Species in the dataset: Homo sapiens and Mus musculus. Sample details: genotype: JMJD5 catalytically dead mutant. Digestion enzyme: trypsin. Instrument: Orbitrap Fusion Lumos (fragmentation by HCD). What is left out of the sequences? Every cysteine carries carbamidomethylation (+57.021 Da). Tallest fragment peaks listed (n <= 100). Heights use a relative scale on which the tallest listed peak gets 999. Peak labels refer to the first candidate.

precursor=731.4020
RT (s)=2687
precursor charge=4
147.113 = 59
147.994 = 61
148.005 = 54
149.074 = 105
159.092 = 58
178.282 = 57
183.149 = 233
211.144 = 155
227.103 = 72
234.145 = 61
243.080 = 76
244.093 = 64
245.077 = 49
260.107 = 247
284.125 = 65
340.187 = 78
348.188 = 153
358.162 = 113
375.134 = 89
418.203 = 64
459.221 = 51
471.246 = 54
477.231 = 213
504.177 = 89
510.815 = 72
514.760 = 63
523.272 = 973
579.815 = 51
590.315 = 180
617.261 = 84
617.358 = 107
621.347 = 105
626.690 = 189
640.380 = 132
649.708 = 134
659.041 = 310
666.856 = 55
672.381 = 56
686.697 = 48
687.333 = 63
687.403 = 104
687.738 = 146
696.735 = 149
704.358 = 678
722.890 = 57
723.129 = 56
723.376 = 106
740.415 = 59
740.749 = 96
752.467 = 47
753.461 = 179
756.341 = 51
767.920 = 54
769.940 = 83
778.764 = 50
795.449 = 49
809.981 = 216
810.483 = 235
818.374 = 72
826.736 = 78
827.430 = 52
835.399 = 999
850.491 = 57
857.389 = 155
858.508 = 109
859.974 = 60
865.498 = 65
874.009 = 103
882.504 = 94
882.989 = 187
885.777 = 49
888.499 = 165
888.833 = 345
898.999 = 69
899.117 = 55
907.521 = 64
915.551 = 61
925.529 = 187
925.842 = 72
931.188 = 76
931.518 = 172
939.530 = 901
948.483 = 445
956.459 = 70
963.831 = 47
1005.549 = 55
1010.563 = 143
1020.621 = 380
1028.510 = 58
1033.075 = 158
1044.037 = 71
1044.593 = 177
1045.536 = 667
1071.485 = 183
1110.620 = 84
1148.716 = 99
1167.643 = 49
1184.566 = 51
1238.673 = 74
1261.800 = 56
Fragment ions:
- 147.113: y1+ +K
- 234.145: y2+ +S
- 348.188: y3+ +N
- 477.231: y4+ +E
- 590.315: y5+ +L
- 704.358: y6+ +N
- 835.399: y7+ +M
- 418.203: y7++
- 948.483: y8+ +L
- 1045.536: y9+ +P
- 523.272: y9++
- 579.815: y10++ +L
- 1033.075: y18++
- 888.499: y23+++
- 931.188: y24+++ +Q
- 260.107: b2+ +MQ
- 375.134: b3+ +D
- 504.177: b4+ +E
- 617.261: b5+ +L
- 769.940: b13++
- 882.989: b15++ +PE
- 939.530: b16++ +L
- 626.690: b16+++
- 659.041: b17+++ +P
- 1044.593: b18++ +L
- 696.735: b18+++
- 740.415: b19+++ +M
- 459.221: y4-H2O+
- 687.333: y6-NH3+
- 818.374: y7-NH3+
- 1028.510: y9-NH3+
- 514.760: y9-NH3++
- 243.080: b2-NH3+
- 183.149: int PI-CO
- 211.144: int PI
- 227.103: int PE
- 244.093: int QD
- 245.077: int DE
- 340.187: int PEL
- 358.162: int DEL
- 471.246: int DELL
- 740.749: b19+++ isotope
- 888.833: y23+++ isotope
- 931.518: y24+++ isotope
Best candidate: MQDELLKPISRKVPELPLMNLENSK (very strong, 99%)
Modifications: none; Monoisotopic mass: 2921.5718 Da; Precursor mass error: +2.4 ppm; Bond coverage: 17 of 24; From protein: Little elongation complex subunit 2 (ICE2, Q659A1); Taxon: Homo sapiens
Further peaks fit a co-eluting peptide: RIQEIIEQLDVTTSEYEK/3 at m/z 732.04, with b5+ 640.380, b6+ 753.461, y6+ 756.341, y7+ 857.389, b7+ 882.504, y8+ 956.459, b8+ 1010.563, y9+ 1071.485, y10+ 1184.566, b10+ 1238.673